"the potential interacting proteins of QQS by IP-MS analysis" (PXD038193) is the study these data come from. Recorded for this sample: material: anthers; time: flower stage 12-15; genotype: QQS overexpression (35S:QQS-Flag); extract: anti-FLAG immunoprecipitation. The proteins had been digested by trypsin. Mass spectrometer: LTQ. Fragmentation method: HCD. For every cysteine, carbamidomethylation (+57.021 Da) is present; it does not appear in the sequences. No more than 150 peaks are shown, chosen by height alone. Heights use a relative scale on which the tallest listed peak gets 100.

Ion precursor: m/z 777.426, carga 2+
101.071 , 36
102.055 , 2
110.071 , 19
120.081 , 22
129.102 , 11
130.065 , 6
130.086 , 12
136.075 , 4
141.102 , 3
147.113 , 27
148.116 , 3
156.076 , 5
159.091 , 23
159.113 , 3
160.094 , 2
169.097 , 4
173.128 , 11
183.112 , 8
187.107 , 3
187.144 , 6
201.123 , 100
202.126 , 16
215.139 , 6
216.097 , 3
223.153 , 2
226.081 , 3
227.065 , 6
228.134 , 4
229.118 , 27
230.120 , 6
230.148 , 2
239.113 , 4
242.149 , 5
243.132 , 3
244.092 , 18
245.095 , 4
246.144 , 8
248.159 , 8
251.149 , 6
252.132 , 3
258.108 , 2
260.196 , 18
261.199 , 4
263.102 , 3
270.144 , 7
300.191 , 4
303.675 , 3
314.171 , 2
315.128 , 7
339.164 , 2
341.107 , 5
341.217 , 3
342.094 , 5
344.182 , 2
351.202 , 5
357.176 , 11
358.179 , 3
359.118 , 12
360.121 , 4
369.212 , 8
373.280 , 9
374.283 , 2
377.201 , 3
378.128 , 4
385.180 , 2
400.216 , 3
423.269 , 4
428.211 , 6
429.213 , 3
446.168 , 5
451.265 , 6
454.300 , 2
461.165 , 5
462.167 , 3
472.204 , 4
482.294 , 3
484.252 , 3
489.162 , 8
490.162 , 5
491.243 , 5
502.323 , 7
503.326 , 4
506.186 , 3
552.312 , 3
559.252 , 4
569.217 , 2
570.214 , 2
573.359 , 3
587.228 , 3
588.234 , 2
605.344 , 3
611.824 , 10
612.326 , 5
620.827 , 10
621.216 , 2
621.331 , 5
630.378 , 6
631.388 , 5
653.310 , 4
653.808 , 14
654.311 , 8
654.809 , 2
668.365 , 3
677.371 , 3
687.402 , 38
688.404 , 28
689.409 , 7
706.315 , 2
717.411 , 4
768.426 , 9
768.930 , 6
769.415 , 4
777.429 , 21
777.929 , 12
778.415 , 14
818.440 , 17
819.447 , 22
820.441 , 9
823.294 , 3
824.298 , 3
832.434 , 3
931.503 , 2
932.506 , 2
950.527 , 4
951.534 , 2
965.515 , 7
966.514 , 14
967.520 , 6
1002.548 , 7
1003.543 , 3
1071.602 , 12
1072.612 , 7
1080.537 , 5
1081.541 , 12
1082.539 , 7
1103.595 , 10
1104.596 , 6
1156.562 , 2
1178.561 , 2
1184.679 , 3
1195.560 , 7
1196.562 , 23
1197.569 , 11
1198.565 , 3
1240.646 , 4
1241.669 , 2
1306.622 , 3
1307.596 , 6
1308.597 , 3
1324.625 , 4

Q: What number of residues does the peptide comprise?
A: A total of 14 residues.

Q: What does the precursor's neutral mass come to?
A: Multiplying (m/z − 1.00728) by 2 gives a neutral mass of 1552.837 Da.

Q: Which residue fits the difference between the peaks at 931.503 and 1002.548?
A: That is a gap of 71.045, so it matches alanine (A) (residue mass 71.037).

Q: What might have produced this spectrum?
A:
#1 SLLHTAVDLINETK, 99%

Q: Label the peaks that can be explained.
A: immonium E 102.055 | immonium H 110.071 | y1-H2O 129.102 | y1-NH3 130.086 | y1 147.113 | y1 13C 148.116 | a2 173.128 | b2-H2O 183.112 | b2 201.123 | b2 13C 202.126 | y2-H2O 230.148 | y2 248.159 | int. INE-H2O 339.164 | int. LIN 341.217 | int. INE 357.176 | int. INE 13C 358.179 | y3 377.201 | a4 423.269 | b4 451.265 | y4 491.243 | b5 552.312 | b6-H2O 605.344 | y11-H2O^2+ 611.824 | y11-H2O^2+ 13C 612.326 | y11^2+ 620.827 | y11^2+ 13C 621.331 | y12-H2O^2+ 668.365 | y12^2+ 677.371 | y6 717.411 | prec-H2O^2+ 768.426 | prec-H2O^2+ 13C 768.930 | prec^2+ 777.429 | prec^2+ 13C 777.929 | y7 832.434 | y8 931.503 | y8 13C 932.506 | b9 950.527 | b9 13C 951.534 | y9 1002.548 | y9 13C 1003.543 | y10 1103.595 | y10 13C 1104.596 | y11 1240.646